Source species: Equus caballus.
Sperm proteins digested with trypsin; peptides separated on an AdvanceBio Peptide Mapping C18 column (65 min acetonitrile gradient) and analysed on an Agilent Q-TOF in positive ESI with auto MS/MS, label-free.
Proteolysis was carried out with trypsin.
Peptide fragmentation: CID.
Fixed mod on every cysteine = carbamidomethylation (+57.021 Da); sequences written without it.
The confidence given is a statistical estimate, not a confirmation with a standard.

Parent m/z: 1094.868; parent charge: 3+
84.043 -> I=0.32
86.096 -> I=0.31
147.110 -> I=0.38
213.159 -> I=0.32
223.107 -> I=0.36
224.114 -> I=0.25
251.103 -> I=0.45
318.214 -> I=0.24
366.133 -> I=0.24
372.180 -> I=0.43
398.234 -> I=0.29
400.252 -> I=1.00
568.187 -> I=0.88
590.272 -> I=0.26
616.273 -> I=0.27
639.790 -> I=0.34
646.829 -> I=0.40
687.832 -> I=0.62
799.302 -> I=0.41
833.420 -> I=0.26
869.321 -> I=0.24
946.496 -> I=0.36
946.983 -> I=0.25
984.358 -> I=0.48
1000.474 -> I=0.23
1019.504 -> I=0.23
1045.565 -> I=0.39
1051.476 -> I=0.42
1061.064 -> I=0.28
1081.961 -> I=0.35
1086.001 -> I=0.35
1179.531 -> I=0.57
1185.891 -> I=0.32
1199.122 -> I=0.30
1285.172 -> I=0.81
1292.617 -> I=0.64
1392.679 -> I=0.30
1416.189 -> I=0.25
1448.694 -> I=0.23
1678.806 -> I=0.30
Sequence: HSPQLAQAIVDCGALDTLVICLEDFDPGVK isolated at M+1, 0.80
Annotation:
84.043 -> I=0.32 [immonium E-H2O]
86.096 -> I=0.31 [immonium L/I]
147.110 -> I=0.38 [unassigned]
213.159 -> I=0.32 [unassigned]
223.107 -> I=0.36 [unassigned]
224.114 -> I=0.25 [unassigned]
251.103 -> I=0.45 [unassigned]
318.214 -> I=0.24 [unassigned]
366.133 -> I=0.24 [unassigned]
372.180 -> I=0.43 [unassigned]
398.234 -> I=0.29 [unassigned]
400.252 -> I=1.00 [y4+]
568.187 -> I=0.88 [unassigned]
590.272 -> I=0.26 [y10++]
616.273 -> I=0.27 [unassigned]
639.790 -> I=0.34 [unassigned]
646.829 -> I=0.40 [unassigned]
687.832 -> I=0.62 [y12-NH3++]
799.302 -> I=0.41 [unassigned]
833.420 -> I=0.26 [b8+]
869.321 -> I=0.24 [unassigned]
946.496 -> I=0.36 [b9+]
946.983 -> I=0.25 [unassigned]
984.358 -> I=0.48 [unassigned]
1000.474 -> I=0.23 [unassigned]
1019.504 -> I=0.23 [y9+]
1045.565 -> I=0.39 [b10+]
1051.476 -> I=0.42 [unassigned]
1061.064 -> I=0.28 [unassigned]
1081.961 -> I=0.35 [unassigned]
1086.001 -> I=0.35 [unassigned]
1179.531 -> I=0.57 [y10+]
1185.891 -> I=0.32 [unassigned]
1199.122 -> I=0.30 [unassigned]
1285.172 -> I=0.81 [unassigned]
1292.617 -> I=0.64 [y11+]
1392.679 -> I=0.30 [unassigned]
1416.189 -> I=0.25 [unassigned]
1448.694 -> I=0.23 [b14+]
1678.806 -> I=0.30 [unassigned]